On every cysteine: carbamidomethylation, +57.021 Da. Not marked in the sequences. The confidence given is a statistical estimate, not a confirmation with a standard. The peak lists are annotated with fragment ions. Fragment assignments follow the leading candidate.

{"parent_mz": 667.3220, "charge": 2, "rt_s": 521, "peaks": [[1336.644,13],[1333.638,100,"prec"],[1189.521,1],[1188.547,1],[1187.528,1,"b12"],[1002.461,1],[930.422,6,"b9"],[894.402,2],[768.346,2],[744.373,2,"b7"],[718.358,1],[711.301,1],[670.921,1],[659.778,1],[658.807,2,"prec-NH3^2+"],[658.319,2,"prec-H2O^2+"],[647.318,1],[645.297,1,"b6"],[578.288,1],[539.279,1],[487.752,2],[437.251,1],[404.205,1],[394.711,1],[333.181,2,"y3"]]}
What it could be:
* STNRADVADAADK - 0.90
Calculated mass: 1332.6270 Da
Precursor mass error: +1.9 ppm
Explained intensity: 77%
Bond coverage: 5 of 12
Order taken from the database: S1-D6, A8-D9, A11-D12

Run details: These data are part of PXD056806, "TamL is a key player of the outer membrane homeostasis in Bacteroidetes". The material is from Flavobacterium johnsoniae. Experimental condition: medium: CYE medium. Protease for the digest: trypsin. The measurements were made on timsTOF Pro.